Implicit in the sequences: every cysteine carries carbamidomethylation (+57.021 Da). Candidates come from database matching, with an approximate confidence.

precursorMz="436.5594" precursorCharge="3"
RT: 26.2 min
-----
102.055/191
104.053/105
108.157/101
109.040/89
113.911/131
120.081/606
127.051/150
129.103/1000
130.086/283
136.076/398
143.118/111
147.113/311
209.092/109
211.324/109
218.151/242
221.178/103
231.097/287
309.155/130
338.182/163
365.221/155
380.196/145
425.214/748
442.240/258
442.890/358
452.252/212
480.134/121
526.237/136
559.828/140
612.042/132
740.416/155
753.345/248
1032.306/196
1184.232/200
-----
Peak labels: 102.055 imm. E, 120.081 imm. F, 129.103 y1-18, 130.086 y1-17, 147.113 y1, 218.151 y2, 365.221 y3, 425.214 b4-17, 442.240 b4, 452.252 y4, 753.345 y7
Likeliest peptide: KAQNLGDESFAK
Match confidence: 99%
PTMs: none
Chemical formula: C56H90N16O20
Monoisotopic mass: 1306.6517 Da
Explained intensity: 54%
Backbone bonds with an ion: 6 of 11
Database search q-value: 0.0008
Neutral mass: 1306.656 Da
Order not shown by the fragments: K1-N4, G6-E8

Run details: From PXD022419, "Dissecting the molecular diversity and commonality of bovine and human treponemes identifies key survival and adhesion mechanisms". Sample conditions: material: cell pellet. The proteins had been digested by trypsin. MS used: Q Exactive.